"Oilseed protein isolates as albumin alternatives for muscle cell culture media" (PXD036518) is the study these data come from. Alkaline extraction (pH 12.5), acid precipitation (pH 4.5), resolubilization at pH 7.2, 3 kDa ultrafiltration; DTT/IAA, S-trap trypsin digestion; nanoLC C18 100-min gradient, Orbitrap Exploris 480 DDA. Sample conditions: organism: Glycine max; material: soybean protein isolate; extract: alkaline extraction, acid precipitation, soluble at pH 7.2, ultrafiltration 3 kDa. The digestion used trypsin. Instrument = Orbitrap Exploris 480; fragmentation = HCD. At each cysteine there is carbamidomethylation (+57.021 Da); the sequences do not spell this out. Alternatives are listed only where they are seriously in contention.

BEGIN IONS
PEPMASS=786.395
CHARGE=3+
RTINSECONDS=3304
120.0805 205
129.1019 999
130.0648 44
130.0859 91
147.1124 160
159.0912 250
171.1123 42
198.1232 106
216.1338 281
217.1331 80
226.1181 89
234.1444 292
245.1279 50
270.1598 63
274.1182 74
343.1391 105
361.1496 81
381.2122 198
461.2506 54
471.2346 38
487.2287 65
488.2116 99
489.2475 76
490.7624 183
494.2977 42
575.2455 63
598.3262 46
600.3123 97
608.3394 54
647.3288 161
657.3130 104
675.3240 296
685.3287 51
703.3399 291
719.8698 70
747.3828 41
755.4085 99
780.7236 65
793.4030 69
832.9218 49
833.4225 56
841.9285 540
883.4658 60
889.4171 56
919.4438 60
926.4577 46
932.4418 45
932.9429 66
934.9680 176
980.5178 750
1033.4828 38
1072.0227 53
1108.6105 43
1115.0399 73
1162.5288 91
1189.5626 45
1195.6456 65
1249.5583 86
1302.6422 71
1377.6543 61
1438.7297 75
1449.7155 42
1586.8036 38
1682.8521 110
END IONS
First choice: KSSWWPFGGESKPQFNIFSK
Confidence in the match: secure
Modifications: none
Molecular formula: C113H157N27O29
Calculated monoisotopic mass: 2356.1641 Da
Observed mass: 2356.163 Da
Residues the ladder does not order: S3-W4
Assignments:
m/z 147.11: y1
m/z 234.14: y2
m/z 381.21: y3
m/z 494.30: y4
m/z 608.34: y5
m/z 755.41: y6
m/z 883.47: y7
m/z 980.52: y8
m/z 490.76: y8 2+
m/z 1108.61: y9
m/z 1195.65: y10
m/z 598.33: y10 2+
m/z 1438.73: y13
m/z 719.87: y13 2+
m/z 793.40: y14 2+
m/z 1682.85: y15
m/z 841.93: y15 2+
m/z 934.97: y16 2+
m/z 1115.04: y19 2+
m/z 216.13: b2
m/z 489.25: b4
m/z 245.13: b4 2+
m/z 675.32: b5
m/z 919.44: b7
m/z 1033.48: b9
m/z 1162.53: b10
m/z 1249.56: b11
m/z 1377.65: b12
m/z 932.44: b16 2+
m/z 129.10: y1-H2O
m/z 130.09: y1-NH3
m/z 832.92: y15-H2O 2+
m/z 833.42: y15-NH3 2+
m/z 926.46: y16-NH3 2+
m/z 198.12: b2-H2O
m/z 471.23: b4-H2O
m/z 657.31: b5-H2O
m/z 461.25: a4
m/z 647.33: a5
m/z 780.72: prec-NH3 3+
m/z 226.12: PQ internal
m/z 274.12: SW internal
m/z 343.14: SSW-H2O internal
m/z 361.15: SSW internal
m/z 487.23: PQFN internal
m/z 488.21: PFGGE internal
m/z 575.25: PFGGES internal
m/z 600.31: PQFNI internal
m/z 747.38: PQFNIF internal
m/z 120.08: imm. F
m/z 159.09: imm. W
m/z 932.94: b16 2+ isotope